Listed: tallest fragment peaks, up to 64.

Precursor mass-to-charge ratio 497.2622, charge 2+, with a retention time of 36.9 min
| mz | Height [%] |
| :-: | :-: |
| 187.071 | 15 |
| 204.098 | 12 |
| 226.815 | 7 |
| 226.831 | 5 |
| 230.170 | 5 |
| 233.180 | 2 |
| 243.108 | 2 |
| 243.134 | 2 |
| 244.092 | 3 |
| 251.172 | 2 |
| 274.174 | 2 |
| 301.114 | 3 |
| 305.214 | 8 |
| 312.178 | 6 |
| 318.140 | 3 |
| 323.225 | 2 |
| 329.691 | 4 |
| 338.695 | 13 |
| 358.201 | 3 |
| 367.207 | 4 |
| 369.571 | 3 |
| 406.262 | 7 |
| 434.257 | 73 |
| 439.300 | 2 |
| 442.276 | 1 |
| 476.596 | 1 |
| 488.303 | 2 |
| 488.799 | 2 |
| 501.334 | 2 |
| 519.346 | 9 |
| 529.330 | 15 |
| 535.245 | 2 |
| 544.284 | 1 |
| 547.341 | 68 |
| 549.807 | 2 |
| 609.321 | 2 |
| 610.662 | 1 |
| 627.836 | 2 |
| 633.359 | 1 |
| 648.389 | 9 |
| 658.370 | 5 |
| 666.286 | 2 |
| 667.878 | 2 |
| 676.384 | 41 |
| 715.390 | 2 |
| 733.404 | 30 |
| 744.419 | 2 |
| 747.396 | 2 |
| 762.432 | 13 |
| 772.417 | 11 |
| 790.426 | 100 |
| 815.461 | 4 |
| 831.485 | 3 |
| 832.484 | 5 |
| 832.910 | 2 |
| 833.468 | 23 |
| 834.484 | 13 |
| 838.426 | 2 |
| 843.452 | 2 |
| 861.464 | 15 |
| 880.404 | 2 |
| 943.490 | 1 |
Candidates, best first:
1. [+304.2071]-ELEGGAN	0.99
Chemical formula: C35[13C]7H69N9[15N]2O16
Intensity explained: 80%
Backbone bonds with an ion: 6 of 6
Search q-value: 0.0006
Protein match: Translation initiation factor IF-2 (infB, Q6MMS6)
Observed mass: 992.510 Da
Interpreted peaks: 204.098 [y2+], 318.140 [y4+], 434.257 [b1+], 547.341 [b2+], 676.384 [b3+], 733.404 [b4+], 790.426 [b5+], 861.464 [b6+], 187.071 [y2-NH3+], 243.108 [y3-H2O+], 244.092 [y3-NH3+], 301.114 [y4-NH3+], 529.330 [b2-H2O+], 658.370 [b3-H2O+], 715.390 [b4-H2O+], 772.417 [b5-H2O+], 843.452 [b6-H2O+], 406.262 [a1+], 519.346 [a2+], 648.389 [a3+], 762.432 [a5+], 833.468 [a6+], 243.134 [int. LE], 305.214 [whole tag]

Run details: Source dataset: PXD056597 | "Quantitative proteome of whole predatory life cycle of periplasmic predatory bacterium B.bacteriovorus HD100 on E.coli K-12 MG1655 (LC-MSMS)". The origin of the sample is Bdellovibrio bacteriovorus HD100. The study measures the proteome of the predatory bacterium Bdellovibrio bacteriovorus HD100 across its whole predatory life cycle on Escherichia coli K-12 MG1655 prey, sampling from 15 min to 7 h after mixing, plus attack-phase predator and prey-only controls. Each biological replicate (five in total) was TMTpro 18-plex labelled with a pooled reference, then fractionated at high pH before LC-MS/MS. The sample: strain: HD100 and K-12 MG1655; material: cell pellet; genotype: wild type; medium: Ca/HEPES buffer. The digestion used trypsin. The mass spectrometer used for acquisition was Orbitrap Fusion Lumos.